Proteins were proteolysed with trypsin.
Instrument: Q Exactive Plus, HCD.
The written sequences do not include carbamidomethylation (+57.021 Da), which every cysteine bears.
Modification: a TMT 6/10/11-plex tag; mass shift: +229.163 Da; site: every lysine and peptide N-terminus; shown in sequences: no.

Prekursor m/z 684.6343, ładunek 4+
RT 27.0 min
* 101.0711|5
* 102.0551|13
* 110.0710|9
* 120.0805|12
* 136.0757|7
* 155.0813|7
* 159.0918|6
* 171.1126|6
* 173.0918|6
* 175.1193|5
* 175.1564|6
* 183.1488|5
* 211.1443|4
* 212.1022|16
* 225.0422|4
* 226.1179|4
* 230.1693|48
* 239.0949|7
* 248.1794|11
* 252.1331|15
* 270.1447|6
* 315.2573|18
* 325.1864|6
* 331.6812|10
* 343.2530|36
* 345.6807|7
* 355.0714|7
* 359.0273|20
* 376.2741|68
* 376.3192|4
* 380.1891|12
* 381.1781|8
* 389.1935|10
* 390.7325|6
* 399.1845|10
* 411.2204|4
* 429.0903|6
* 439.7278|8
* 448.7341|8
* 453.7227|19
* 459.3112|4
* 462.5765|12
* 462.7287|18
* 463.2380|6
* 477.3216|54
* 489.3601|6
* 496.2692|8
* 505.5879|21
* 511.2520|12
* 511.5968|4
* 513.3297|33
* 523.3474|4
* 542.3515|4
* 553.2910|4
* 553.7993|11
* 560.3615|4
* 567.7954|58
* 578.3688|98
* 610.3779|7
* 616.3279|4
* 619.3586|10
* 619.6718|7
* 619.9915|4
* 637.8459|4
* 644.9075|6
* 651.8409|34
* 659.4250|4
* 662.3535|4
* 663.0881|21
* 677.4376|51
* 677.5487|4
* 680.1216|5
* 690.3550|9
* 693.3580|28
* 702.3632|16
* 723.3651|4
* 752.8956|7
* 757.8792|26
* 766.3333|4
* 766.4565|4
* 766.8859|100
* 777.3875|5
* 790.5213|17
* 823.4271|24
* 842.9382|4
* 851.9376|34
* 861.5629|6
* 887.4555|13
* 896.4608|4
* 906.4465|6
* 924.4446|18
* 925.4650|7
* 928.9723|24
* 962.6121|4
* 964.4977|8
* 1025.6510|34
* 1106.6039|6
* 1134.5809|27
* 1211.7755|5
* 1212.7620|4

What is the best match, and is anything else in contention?
EHGHSFPLPATELGATALVTTK 0.99

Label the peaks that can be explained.
102.06 imm E
110.07 imm H
120.08 imm F
155.08 int. AT-H2O
171.11 int. LG
173.09 int. AT
183.15 int. PL-CO
211.14 int. PL
230.17 tag ion
252.13 int. PAT-H2O
270.14 int. PAT
345.68 b4++
376.27 y1
380.19 b5-H2O++
389.19 b5++
399.18 int. PATE
411.22 b9+++
453.72 b6-H2O++
459.31 y2-H2O
462.73 b6++
477.32 y2
496.27 b2
511.25 b7++
511.60 b12+++
553.29 b3
560.36 y3-H2O
567.80 b8++
578.37 y3
616.33 b9++
651.84 b10++
659.43 y4-H2O
662.35 a4
677.44 y4
690.36 b4
693.36 b11-H2O++
702.36 b11++
757.88 b12-H2O++
766.89 b12++
777.39 b5
790.52 y5
823.43 b13++
842.94 b14-H2O++
851.94 b14++
861.56 y6
887.46 b15++
906.45 b6-H2O
924.44 b6
928.97 b16-H2O++
962.61 y7
964.50 b17-H2O++
1134.58 b8

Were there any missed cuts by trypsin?
There are none.

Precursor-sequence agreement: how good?
The mass error is +0.8 ppm, as the calculated m/z is 684.6338.

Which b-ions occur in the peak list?
b2, b3, b4, b5, b6, b7, b8, b9, b10, b11, b12, b13, b14 and b15.